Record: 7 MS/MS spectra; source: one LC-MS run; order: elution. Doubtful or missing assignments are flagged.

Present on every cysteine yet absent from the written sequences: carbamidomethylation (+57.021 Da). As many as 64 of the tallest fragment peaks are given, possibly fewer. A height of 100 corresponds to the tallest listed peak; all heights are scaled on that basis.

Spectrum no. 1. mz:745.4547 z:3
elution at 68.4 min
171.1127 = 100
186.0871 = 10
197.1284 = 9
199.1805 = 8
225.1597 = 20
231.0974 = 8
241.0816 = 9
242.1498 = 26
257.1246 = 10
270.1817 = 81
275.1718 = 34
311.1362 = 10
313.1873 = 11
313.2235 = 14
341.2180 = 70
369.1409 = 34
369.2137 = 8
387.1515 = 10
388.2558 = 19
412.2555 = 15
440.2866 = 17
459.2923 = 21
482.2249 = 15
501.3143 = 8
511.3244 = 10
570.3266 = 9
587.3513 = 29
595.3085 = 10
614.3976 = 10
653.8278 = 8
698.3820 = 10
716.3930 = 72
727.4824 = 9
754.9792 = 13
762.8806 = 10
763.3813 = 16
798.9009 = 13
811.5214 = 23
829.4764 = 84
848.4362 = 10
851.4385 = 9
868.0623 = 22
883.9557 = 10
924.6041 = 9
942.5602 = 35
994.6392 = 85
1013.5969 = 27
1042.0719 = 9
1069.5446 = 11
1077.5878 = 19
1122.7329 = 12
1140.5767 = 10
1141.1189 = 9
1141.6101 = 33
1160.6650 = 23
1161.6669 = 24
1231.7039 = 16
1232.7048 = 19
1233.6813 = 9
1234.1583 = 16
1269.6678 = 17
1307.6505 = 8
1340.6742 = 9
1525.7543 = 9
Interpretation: EEQLLLSVSLKPAVILVVQR [probable, 90%]
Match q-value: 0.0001
Protein match: RE57120p (Dmel\CG10465, Q7JZ62)
Residues whose order the peaks leave open: E1-Q3, S7-L10, P12-V14, V17-R20
Peak annotations:
171.1127 = 100 [?]
186.0871 = 10 [?]
197.1284 = 9 [?]
199.1805 = 8 [?]
225.1597 = 20 [?]
231.0974 = 8 [a(2)]
241.0816 = 9 [b(2)-H2O]
242.1498 = 26 [?]
257.1246 = 10 [?]
270.1817 = 81 [?]
275.1718 = 34 [?]
311.1362 = 10 [?]
313.1873 = 11 [?]
313.2235 = 14 [?]
341.2180 = 70 [?]
369.1409 = 34 [b(3)-H2O]
369.2137 = 8 [?]
387.1515 = 10 [b(3)]
388.2558 = 19 [?]
412.2555 = 15 [?]
440.2866 = 17 [?]
459.2923 = 21 [?]
482.2249 = 15 [b(4)-H2O]
501.3143 = 8 [y(4)]
511.3244 = 10 [?]
570.3266 = 9 [?]
587.3513 = 29 [?]
595.3085 = 10 [b(5)-H2O]
614.3976 = 10 [y(5)]
653.8278 = 8 [?]
698.3820 = 10 [?]
716.3930 = 72 [?]
727.4824 = 9 [y(6)]
754.9792 = 13 [y(14)++]
762.8806 = 10 [?]
763.3813 = 16 [?]
798.9009 = 13 [?]
811.5214 = 23 [y(15)++]
829.4764 = 84 [?]
848.4362 = 10 [?]
851.4385 = 9 [?]
868.0623 = 22 [y(16)++]
883.9557 = 10 [?]
924.6041 = 9 [y(17)++]
942.5602 = 35 [?]
994.6392 = 85 [y(9)]
1013.5969 = 27 [?]
1042.0719 = 9 [?]
1069.5446 = 11 [?]
1077.5878 = 19 [?]
1122.7329 = 12 [y(10)]
1140.5767 = 10 [?]
1141.1189 = 9 [?]
1141.6101 = 33 [?]
1160.6650 = 23 [?]
1161.6669 = 24 [?]
1231.7039 = 16 [?]
1232.7048 = 19 [?]
1233.6813 = 9 [?]
1234.1583 = 16 [?]
1269.6678 = 17 [?]
1307.6505 = 8 [?]
1340.6742 = 9 [?]
1525.7543 = 9 [?]
Likely co-fragmented peptide: AVVAVAGQGAAASNHKEALAFAILEQALGAK [z=4] - b(2) 171.1127, b(3) 270.1817, y(3) 275.1718, b(4) 341.2180, y(4) 388.2558, b(5) 440.2866, y(5) 459.2923, b(6) 511.3244, y(6) 587.3513, y(7) 716.3930, y(8) 829.4764, y(9) 942.5602, y(10) 1013.5969, y(11) 1160.6650, y(12) 1231.7039

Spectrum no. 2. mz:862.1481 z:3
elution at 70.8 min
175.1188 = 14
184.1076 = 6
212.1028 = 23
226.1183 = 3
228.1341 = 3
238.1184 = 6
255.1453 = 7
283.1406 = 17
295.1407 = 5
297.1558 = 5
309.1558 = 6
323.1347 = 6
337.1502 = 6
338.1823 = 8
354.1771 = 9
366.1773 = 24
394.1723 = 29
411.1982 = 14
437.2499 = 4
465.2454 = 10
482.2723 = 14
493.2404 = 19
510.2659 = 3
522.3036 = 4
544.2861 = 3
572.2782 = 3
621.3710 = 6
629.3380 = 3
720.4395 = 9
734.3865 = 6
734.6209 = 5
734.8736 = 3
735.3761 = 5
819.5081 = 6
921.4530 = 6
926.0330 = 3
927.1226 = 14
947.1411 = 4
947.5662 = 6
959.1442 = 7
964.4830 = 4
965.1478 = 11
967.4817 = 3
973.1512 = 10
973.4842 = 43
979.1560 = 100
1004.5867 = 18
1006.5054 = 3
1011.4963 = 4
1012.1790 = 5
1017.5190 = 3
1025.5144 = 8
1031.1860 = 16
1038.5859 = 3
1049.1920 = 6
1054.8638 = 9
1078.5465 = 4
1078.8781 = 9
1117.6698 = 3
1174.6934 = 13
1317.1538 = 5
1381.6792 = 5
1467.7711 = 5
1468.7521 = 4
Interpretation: [-17.0265]-QVPNAQLALQHNLGLGGAVVVALYR [secure, 99%]
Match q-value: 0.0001
Residues whose order the peaks leave open: Q1-A5, Q6-L7, A8-L13, G17-A18, A22-L23
Peak annotations:
175.1188 = 14 [y(1)]
184.1076 = 6 [?]
212.1028 = 23 [?]
226.1183 = 3 [?]
228.1341 = 3 [?]
238.1184 = 6 [?]
255.1453 = 7 [?]
283.1406 = 17 [?]
295.1407 = 5 [?]
297.1558 = 5 [?]
309.1558 = 6 [?]
323.1347 = 6 [?]
337.1502 = 6 [?]
338.1823 = 8 [y(2)]
354.1771 = 9 [?]
366.1773 = 24 [?]
394.1723 = 29 [?]
411.1982 = 14 [?]
437.2499 = 4 [?]
465.2454 = 10 [a(5)]
482.2723 = 14 [?]
493.2404 = 19 [b(5)]
510.2659 = 3 [?]
522.3036 = 4 [y(4)]
544.2861 = 3 [?]
572.2782 = 3 [?]
621.3710 = 6 [y(5)]
629.3380 = 3 [?]
720.4395 = 9 [y(6)]
734.3865 = 6 [b(7)]
734.6209 = 5 [?]
734.8736 = 3 [?]
735.3761 = 5 [?]
819.5081 = 6 [y(7)]
921.4530 = 6 [?]
926.0330 = 3 [y(18)++]
927.1226 = 14 [?]
947.1411 = 4 [?]
947.5662 = 6 [y(9)]
959.1442 = 7 [?]
964.4830 = 4 [?]
965.1478 = 11 [?]
967.4817 = 3 [?]
973.1512 = 10 [?]
973.4842 = 43 [?]
979.1560 = 100 [?]
1004.5867 = 18 [y(10)]
1006.5054 = 3 [?]
1011.4963 = 4 [?]
1012.1790 = 5 [?]
1017.5190 = 3 [?]
1025.5144 = 8 [?]
1031.1860 = 16 [?]
1038.5859 = 3 [?]
1049.1920 = 6 [?]
1054.8638 = 9 [?]
1078.5465 = 4 [?]
1078.8781 = 9 [?]
1117.6698 = 3 [y(11)]
1174.6934 = 13 [y(12)]
1317.1538 = 5 [?]
1381.6792 = 5 [?]
1467.7711 = 5 [b(14)]
1468.7521 = 4 [?]

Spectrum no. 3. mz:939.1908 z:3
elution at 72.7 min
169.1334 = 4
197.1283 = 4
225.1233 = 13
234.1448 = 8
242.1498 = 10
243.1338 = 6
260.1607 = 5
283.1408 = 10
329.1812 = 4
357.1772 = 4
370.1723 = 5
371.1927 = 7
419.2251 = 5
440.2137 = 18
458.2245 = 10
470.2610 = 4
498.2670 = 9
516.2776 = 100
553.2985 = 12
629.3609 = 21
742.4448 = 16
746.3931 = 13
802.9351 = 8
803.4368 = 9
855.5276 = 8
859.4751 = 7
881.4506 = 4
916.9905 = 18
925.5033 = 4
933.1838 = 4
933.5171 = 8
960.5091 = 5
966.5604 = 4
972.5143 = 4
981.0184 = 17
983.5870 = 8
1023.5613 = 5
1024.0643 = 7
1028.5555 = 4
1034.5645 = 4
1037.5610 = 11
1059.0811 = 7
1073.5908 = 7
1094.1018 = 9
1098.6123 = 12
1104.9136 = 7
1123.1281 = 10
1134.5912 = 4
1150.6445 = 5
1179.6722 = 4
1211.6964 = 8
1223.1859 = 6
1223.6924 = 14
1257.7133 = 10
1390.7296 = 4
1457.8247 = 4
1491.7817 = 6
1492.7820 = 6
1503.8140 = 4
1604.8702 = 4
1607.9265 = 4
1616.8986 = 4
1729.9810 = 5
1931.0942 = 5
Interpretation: [+42.0106]-SLQSIKYSRGSLEILDQLLLPGQSK [secure, 99%]
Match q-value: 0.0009
Protein match: Methylthioribose-1-phosphate isomerase (CG11334, Q9V9X4)
Residues whose order the peaks leave open: S1-L2, Y7-R9, G10-E13, G22-Q23, S24-K25
Peak annotations:
169.1334 = 4 [?]
197.1283 = 4 [?]
225.1233 = 13 [b(2)-H2O]
234.1448 = 8 [y(2)]
242.1498 = 10 [internal LQ]
243.1338 = 6 [b(2)]
260.1607 = 5 [?]
283.1408 = 10 [internal PGQ]
329.1812 = 4 [internal LQS]
357.1772 = 4 [internal LDQ]
370.1723 = 5 [internal PGQS]
371.1927 = 7 [b(3)]
419.2251 = 5 [y(4)]
440.2137 = 18 [b(4)-H2O]
458.2245 = 10 [b(4)]
470.2610 = 4 [internal ILDQ]
498.2670 = 9 [y(5)-H2O]
516.2776 = 100 [y(5)]
553.2985 = 12 [b(9)++]
629.3609 = 21 [y(6)]
742.4448 = 16 [y(7)]
746.3931 = 13 [b(13)++]
802.9351 = 8 [b(14)++]
803.4368 = 9 [b(14)++ isotope]
855.5276 = 8 [y(8)]
859.4751 = 7 [b(15)++]
881.4506 = 4 [?]
916.9905 = 18 [b(16)++]
925.5033 = 4 [?]
933.1838 = 4 [p-H2O+++]
933.5171 = 8 [p-NH3+++]
960.5091 = 5 [?]
966.5604 = 4 [y(9)-NH3]
972.5143 = 4 [b(17)-NH3++]
981.0184 = 17 [b(17)++]
983.5870 = 8 [y(9)]
1023.5613 = 5 [?]
1024.0643 = 7 [?]
1028.5555 = 4 [b(18)-H2O++]
1034.5645 = 4 [?]
1037.5610 = 11 [b(18)++]
1059.0811 = 7 [y(19)++]
1073.5908 = 7 [?]
1094.1018 = 9 [b(19)++]
1098.6123 = 12 [y(10)]
1104.9136 = 7 [?]
1123.1281 = 10 [y(20)++]
1134.5912 = 4 [?]
1150.6445 = 5 [b(20)++]
1179.6722 = 4 [y(21)++]
1211.6964 = 8 [y(11)]
1223.1859 = 6 [y(22)++]
1223.6924 = 14 [y(22)++ isotope]
1257.7133 = 10 [?]
1390.7296 = 4 [?]
1457.8247 = 4 [?]
1491.7817 = 6 [b(13)]
1492.7820 = 6 [b(13) isotope]
1503.8140 = 4 [?]
1604.8702 = 4 [b(14)]
1607.9265 = 4 [?]
1616.8986 = 4 [?]
1729.9810 = 5 [?]
1931.0942 = 5 [?]
Likely co-fragmented peptide: TATFSIAILQQIDTSIR [z=2] - y(8) 960.5091, y(9) 1073.5908, y(11) 1257.7133, y(13) 1457.8247

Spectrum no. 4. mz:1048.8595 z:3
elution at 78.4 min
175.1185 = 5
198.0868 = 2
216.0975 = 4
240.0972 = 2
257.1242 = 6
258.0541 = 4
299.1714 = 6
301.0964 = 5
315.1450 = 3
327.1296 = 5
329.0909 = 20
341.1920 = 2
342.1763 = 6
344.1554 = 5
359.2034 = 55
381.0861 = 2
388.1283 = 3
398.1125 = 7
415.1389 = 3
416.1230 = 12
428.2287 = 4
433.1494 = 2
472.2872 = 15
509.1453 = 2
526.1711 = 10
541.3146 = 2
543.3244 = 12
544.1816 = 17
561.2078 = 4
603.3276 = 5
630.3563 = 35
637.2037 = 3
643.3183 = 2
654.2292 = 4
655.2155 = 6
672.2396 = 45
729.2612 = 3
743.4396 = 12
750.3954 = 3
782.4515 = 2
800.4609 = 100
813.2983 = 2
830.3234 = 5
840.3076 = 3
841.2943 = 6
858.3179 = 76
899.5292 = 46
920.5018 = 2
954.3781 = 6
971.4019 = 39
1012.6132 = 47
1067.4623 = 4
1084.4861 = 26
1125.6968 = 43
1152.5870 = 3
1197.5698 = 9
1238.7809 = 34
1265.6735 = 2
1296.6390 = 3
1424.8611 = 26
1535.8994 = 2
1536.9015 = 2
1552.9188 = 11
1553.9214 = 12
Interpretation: NALLSLYNGDYNQWNIITMAVFPKCAK [uncertain, 60%]; alternatively anything else [uncertain, 40%]
Peak annotations:
175.1185 = 5 [?]
198.0868 = 2 [?]
216.0975 = 4 [?]
240.0972 = 2 [?]
257.1242 = 6 [?]
258.0541 = 4 [?]
299.1714 = 6 [b(3)]
301.0964 = 5 [?]
315.1450 = 3 [?]
327.1296 = 5 [?]
329.0909 = 20 [?]
341.1920 = 2 [?]
342.1763 = 6 [?]
344.1554 = 5 [?]
359.2034 = 55 [?]
381.0861 = 2 [?]
388.1283 = 3 [?]
398.1125 = 7 [?]
415.1389 = 3 [?]
416.1230 = 12 [?]
428.2287 = 4 [?]
433.1494 = 2 [?]
472.2872 = 15 [?]
509.1453 = 2 [?]
526.1711 = 10 [?]
541.3146 = 2 [?]
543.3244 = 12 [?]
544.1816 = 17 [?]
561.2078 = 4 [?]
603.3276 = 5 [y(5)]
630.3563 = 35 [?]
637.2037 = 3 [?]
643.3183 = 2 [?]
654.2292 = 4 [?]
655.2155 = 6 [?]
672.2396 = 45 [?]
729.2612 = 3 [?]
743.4396 = 12 [?]
750.3954 = 3 [y(6)]
782.4515 = 2 [?]
800.4609 = 100 [?]
813.2983 = 2 [?]
830.3234 = 5 [?]
840.3076 = 3 [?]
841.2943 = 6 [?]
858.3179 = 76 [?]
899.5292 = 46 [?]
920.5018 = 2 [y(8)]
954.3781 = 6 [?]
971.4019 = 39 [?]
1012.6132 = 47 [?]
1067.4623 = 4 [?]
1084.4861 = 26 [?]
1125.6968 = 43 [?]
1152.5870 = 3 [y(10)]
1197.5698 = 9 [?]
1238.7809 = 34 [?]
1265.6735 = 2 [y(11)]
1296.6390 = 3 [?]
1424.8611 = 26 [?]
1535.8994 = 2 [?]
1536.9015 = 2 [?]
1552.9188 = 11 [?]
1553.9214 = 12 [?]

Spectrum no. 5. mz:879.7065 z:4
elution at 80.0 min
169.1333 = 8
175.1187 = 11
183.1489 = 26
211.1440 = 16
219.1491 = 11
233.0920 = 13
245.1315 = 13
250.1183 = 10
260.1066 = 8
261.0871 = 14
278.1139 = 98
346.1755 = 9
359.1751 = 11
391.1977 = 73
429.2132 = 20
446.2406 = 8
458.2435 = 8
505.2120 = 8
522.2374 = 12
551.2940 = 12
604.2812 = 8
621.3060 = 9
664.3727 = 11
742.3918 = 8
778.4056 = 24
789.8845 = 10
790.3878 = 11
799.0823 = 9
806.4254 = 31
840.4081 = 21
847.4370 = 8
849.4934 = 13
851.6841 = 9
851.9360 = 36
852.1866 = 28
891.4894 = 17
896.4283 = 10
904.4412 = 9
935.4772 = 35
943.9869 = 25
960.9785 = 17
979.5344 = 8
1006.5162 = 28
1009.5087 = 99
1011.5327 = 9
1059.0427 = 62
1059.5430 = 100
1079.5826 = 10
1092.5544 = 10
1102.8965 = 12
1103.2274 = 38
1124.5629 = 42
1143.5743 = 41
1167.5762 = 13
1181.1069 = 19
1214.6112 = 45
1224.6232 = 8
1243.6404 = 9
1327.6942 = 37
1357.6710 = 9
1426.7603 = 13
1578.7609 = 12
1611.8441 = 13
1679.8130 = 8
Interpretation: LPPTFLDASKIANEVLQTGYDYTEGKIVYNR [uncertain, 60%]; alternatively anything else [uncertain, 40%]
Peak annotations:
169.1333 = 8 [?]
175.1187 = 11 [y(1)]
183.1489 = 26 [a(2)]
211.1440 = 16 [b(2)]
219.1491 = 11 [?]
233.0920 = 13 [?]
245.1315 = 13 [?]
250.1183 = 10 [?]
260.1066 = 8 [?]
261.0871 = 14 [?]
278.1139 = 98 [?]
346.1755 = 9 [?]
359.1751 = 11 [?]
391.1977 = 73 [?]
429.2132 = 20 [?]
446.2406 = 8 [?]
458.2435 = 8 [?]
505.2120 = 8 [?]
522.2374 = 12 [?]
551.2940 = 12 [y(4)]
604.2812 = 8 [?]
621.3060 = 9 [?]
664.3727 = 11 [y(5)]
742.3918 = 8 [?]
778.4056 = 24 [?]
789.8845 = 10 [?]
790.3878 = 11 [?]
799.0823 = 9 [?]
806.4254 = 31 [?]
840.4081 = 21 [?]
847.4370 = 8 [?]
849.4934 = 13 [y(7)]
851.6841 = 9 [?]
851.9360 = 36 [?]
852.1866 = 28 [?]
891.4894 = 17 [?]
896.4283 = 10 [?]
904.4412 = 9 [?]
935.4772 = 35 [?]
943.9869 = 25 [?]
960.9785 = 17 [?]
979.5344 = 8 [?]
1006.5162 = 28 [?]
1009.5087 = 99 [?]
1011.5327 = 9 [?]
1059.0427 = 62 [?]
1059.5430 = 100 [?]
1079.5826 = 10 [y(9)]
1092.5544 = 10 [?]
1102.8965 = 12 [?]
1103.2274 = 38 [?]
1124.5629 = 42 [?]
1143.5743 = 41 [?]
1167.5762 = 13 [?]
1181.1069 = 19 [?]
1214.6112 = 45 [y(21)-H2O++]
1224.6232 = 8 [?]
1243.6404 = 9 [?]
1327.6942 = 37 [?]
1357.6710 = 9 [y(11)]
1426.7603 = 13 [?]
1578.7609 = 12 [?]
1611.8441 = 13 [?]
1679.8130 = 8 [?]
Likely co-fragmented peptide: YNLMVMQFGQVLAHDISQTSSIR [z=3] - b(2) 278.1139, b(3) 391.1977, b(4) 522.2374, b(5) 621.3060, y(7) 778.4056, y(8) 891.4894, y(9) 1006.5162, y(10) 1143.5743, y(12) 1327.6942, y(13) 1426.7603, y(15) 1611.8441

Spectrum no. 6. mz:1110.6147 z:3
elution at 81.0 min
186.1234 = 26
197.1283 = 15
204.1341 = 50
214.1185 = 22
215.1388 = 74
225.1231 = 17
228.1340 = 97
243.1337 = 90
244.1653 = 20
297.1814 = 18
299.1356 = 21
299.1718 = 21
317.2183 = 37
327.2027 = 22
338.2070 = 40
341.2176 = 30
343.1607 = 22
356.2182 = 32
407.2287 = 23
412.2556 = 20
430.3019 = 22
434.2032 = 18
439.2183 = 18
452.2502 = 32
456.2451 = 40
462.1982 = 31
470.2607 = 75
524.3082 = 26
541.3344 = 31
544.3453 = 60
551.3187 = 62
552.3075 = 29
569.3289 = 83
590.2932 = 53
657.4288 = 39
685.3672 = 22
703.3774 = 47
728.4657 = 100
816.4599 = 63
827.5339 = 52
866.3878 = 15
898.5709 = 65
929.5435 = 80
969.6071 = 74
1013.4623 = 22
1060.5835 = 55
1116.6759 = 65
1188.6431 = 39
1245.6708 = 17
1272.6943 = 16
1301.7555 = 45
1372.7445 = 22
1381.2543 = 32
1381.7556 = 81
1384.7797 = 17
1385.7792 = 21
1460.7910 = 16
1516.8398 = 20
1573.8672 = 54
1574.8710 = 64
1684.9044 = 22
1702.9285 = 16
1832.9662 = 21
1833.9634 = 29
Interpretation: ELLNVPSNYKILLMQGGGTGQFAAVALNLIGK [secure, 99%]
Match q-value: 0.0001
Protein match: Phosphoserine aminotransferase (Psat, Q9VAN0)
Residues whose order the peaks leave open: E1-L2, P6-L12, M14-Q15, G17-T19, G20-Q21, G31-K32
Peak annotations:
186.1234 = 26 [y(2)-H2O]
197.1283 = 15 [internal VP]
204.1341 = 50 [y(2)]
214.1185 = 22 [internal NV]
215.1388 = 74 [a(2)]
225.1231 = 17 [b(2)-H2O]
228.1340 = 97 [internal LN]
243.1337 = 90 [b(2)]
244.1653 = 20 [?]
297.1814 = 18 [?]
299.1356 = 21 [internal PSN]
299.1718 = 21 [internal ALN]
317.2183 = 37 [y(3)]
327.2027 = 22 [internal LNV]
338.2070 = 40 [b(3)-H2O]
341.2176 = 30 [internal LLN]
343.1607 = 22 [?]
356.2182 = 32 [b(3)]
407.2287 = 23 [?]
412.2556 = 20 [internal ALNL]
430.3019 = 22 [y(4)]
434.2032 = 18 [internal TGQF]
439.2183 = 18 [?]
452.2502 = 32 [b(4)-H2O]
456.2451 = 40 [?]
462.1982 = 31 [internal PSNY]
470.2607 = 75 [b(4)]
524.3082 = 26 [?]
541.3344 = 31 [a(5)]
544.3453 = 60 [y(5)]
551.3187 = 62 [b(5)-H2O]
552.3075 = 29 [b(5)-NH3]
569.3289 = 83 [b(5)]
590.2932 = 53 [internal PSNYK]
657.4288 = 39 [y(6)]
685.3672 = 22 [?]
703.3774 = 47 [internal PSNYKI]
728.4657 = 100 [y(7)]
816.4599 = 63 [?]
827.5339 = 52 [y(8)]
866.3878 = 15 [?]
898.5709 = 65 [y(9)]
929.5435 = 80 [?]
969.6071 = 74 [y(10)]
1013.4623 = 22 [?]
1060.5835 = 55 [?]
1116.6759 = 65 [y(11)]
1188.6431 = 39 [?]
1245.6708 = 17 [?]
1272.6943 = 16 [?]
1301.7555 = 45 [y(13)]
1372.7445 = 22 [y(27)-NH3++]
1381.2543 = 32 [y(27)++]
1381.7556 = 81 [y(27)++ isotope]
1384.7797 = 17 [b(12)]
1385.7792 = 21 [y(14)-NH3]
1460.7910 = 16 [?]
1516.8398 = 20 [y(16)]
1573.8672 = 54 [y(17)]
1574.8710 = 64 [y(17) isotope]
1684.9044 = 22 [y(18)-NH3]
1702.9285 = 16 [?]
1832.9662 = 21 [y(19)]
1833.9634 = 29 [y(19) isotope]

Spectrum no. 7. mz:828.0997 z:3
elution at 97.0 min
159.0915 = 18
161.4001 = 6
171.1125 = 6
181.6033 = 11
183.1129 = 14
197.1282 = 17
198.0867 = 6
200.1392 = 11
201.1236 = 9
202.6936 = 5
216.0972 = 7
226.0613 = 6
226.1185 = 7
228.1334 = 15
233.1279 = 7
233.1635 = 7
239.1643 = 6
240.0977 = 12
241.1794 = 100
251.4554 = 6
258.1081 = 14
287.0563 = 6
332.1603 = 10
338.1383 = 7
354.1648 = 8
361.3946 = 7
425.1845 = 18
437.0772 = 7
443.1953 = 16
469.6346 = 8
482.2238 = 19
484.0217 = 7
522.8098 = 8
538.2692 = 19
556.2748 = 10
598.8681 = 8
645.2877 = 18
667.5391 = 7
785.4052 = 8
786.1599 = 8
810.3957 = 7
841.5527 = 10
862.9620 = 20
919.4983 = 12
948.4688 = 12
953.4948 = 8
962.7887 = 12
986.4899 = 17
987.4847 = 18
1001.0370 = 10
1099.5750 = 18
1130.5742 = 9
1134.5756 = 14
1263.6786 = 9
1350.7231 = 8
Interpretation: [-17.0265]-QLEQYIYSVIKSYVHLESTAK [probable, 90%]
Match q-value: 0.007
Protein match: MTOR-associated protein MEAK7 (Dmel\CG5149, Q9VM22)
Residues whose order the peaks leave open: Q1-E3, Y7-K11, S12-V14, H15-K21
Peak annotations:
159.0915 = 18 [?]
161.4001 = 6 [?]
171.1125 = 6 [?]
181.6033 = 11 [?]
183.1129 = 14 [?]
197.1282 = 17 [a(2)]
198.0867 = 6 [?]
200.1392 = 11 [y(2)-H2O]
201.1236 = 9 [y(2)-NH3]
202.6936 = 5 [?]
216.0972 = 7 [?]
226.0613 = 6 [?]
226.1185 = 7 [?]
228.1334 = 15 [?]
233.1279 = 7 [?]
233.1635 = 7 [?]
239.1643 = 6 [?]
240.0977 = 12 [?]
241.1794 = 100 [?]
251.4554 = 6 [?]
258.1081 = 14 [?]
287.0563 = 6 [?]
332.1603 = 10 [?]
338.1383 = 7 [?]
354.1648 = 8 [b(3)]
361.3946 = 7 [?]
425.1845 = 18 [?]
437.0772 = 7 [?]
443.1953 = 16 [?]
469.6346 = 8 [?]
482.2238 = 19 [b(4)]
484.0217 = 7 [?]
522.8098 = 8 [?]
538.2692 = 19 [?]
556.2748 = 10 [?]
598.8681 = 8 [?]
645.2877 = 18 [b(5)]
667.5391 = 7 [?]
785.4052 = 8 [y(7)]
786.1599 = 8 [?]
810.3957 = 7 [?]
841.5527 = 10 [?]
862.9620 = 20 [y(15)++]
919.4983 = 12 [y(16)++]
948.4688 = 12 [?]
953.4948 = 8 [?]
962.7887 = 12 [?]
986.4899 = 17 [?]
987.4847 = 18 [?]
1001.0370 = 10 [y(17)++]
1099.5750 = 18 [?]
1130.5742 = 9 [?]
1134.5756 = 14 [y(10)]
1263.6786 = 9 [?]
1350.7231 = 8 [?]

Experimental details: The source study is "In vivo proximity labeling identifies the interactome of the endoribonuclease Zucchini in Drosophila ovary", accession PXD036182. The material is from Drosophila melanogaster. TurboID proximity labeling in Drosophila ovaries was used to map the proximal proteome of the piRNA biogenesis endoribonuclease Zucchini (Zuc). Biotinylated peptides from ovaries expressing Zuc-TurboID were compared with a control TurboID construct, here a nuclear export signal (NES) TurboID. Sample conditions: material: ovary; genotype: transgenic Zucchini-TurboID; treatment: bait: Zucchini-TurboID; extract: streptavidin-enriched biotinylated peptides. For digestion, trypsin was used. Fragment spectra were generated by HCD and measured on Orbitrap Eclipse.